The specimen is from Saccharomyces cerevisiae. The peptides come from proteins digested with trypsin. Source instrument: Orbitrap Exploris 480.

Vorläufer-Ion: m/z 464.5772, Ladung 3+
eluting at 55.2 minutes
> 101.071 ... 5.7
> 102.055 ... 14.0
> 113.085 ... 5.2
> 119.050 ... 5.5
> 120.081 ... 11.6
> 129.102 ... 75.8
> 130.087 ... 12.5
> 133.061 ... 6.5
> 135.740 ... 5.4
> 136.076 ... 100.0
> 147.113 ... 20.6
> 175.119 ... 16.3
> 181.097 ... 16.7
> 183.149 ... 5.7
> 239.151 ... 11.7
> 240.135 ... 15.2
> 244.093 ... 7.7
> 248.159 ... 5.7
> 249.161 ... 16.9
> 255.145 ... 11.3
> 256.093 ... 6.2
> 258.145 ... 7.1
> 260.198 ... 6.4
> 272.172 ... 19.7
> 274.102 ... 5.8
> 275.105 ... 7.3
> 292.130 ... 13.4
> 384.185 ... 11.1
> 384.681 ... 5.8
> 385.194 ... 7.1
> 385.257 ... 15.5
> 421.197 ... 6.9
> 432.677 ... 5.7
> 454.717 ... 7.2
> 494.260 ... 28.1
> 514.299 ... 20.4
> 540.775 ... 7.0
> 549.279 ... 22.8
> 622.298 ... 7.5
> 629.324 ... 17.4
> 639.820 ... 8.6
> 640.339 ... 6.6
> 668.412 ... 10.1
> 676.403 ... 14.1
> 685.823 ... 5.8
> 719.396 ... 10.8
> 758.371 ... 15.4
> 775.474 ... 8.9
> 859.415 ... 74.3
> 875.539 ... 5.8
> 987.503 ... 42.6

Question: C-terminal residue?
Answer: Arginine, symbol R.

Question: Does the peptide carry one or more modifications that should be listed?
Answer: No, none.

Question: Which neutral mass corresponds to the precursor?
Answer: The calculation (m/z − 1.00728) × 3 returns 1390.710 Da.

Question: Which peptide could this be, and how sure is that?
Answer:
1. IYQKTEDELPR (confident)

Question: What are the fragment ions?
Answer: {"175.119": "y(1)", "272.172": "y(2)", "385.257": "y(3)", "514.299": "y(4)", "629.324": "y(5)", "758.371": "y(6)", "859.415": "y(7)", "987.503": "y(8)", "494.260": "y(8)^2+", "639.820": "y(10)^2+", "255.145": "y(2)-NH3", "549.279": "y(9)-H2O^2+", "249.161": "a(2)", "292.130": "YQ internal", "101.071": "immonium Q", "102.055": "immonium E", "136.076": "immonium Y"}

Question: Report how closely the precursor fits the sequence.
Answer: Theoretical m/z = 464.5770, thus error = +0.4 ppm.

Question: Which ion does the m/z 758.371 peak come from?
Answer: At m/z 758.371 the ion is y(6), which denotes the last 6 residues (EDELPR), charge 1+.

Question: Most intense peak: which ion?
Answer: Ion: immonium Y. m/z: 136.076. Corresponds to the immonium ion of tyrosine.